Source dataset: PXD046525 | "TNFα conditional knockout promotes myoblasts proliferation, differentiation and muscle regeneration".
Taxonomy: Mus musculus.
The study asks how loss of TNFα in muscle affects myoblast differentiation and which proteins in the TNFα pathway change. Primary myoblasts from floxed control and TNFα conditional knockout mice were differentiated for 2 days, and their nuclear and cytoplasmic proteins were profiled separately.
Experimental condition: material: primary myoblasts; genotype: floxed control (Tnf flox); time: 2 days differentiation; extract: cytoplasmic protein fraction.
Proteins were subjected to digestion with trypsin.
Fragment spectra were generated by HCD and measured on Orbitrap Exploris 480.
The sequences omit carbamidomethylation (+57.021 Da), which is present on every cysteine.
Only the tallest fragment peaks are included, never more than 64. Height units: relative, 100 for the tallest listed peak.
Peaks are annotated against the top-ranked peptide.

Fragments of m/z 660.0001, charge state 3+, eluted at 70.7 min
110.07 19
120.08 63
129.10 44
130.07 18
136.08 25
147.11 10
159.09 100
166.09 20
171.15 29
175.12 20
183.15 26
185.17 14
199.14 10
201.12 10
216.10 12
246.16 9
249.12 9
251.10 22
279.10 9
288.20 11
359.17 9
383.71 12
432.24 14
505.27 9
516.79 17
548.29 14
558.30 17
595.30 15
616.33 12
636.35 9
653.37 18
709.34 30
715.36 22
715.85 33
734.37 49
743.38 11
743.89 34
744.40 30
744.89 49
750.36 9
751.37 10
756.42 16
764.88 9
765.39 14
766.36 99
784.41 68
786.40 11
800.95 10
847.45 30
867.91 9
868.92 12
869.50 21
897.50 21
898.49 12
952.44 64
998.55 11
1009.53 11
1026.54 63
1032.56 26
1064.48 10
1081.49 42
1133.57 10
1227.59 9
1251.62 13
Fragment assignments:
ion	m/z
imm(Y)	136.08
imm(W)	159.09
y1	175.12
y2	246.16
b7-H2O^2	383.71
y3	432.24
b9-NH3^2	505.27
y4	595.30
b6-NH3	636.35
b6	653.37
y5	709.34
a7	756.42
b13-H2O^2	764.88
y6	766.36
b7	784.41
y14^2	868.92
b8	897.50
y7	952.44
a9	998.55
b9-NH3	1009.53
b9	1026.54
y8-NH3	1064.48
y8	1081.49
b11-H2O	1251.62
Peptide candidates:
1) QLRPGTMIEWGNYWAR (99%)
Formula: C90H132N26O23S
Calculated monoisotopic mass: 1976.9679 Da
Backbone bonds with an ion: 11 of 15
Protein's organism: Mus musculus
Observed mass: 1976.978 Da
Specificity: one end was not made by the enzyme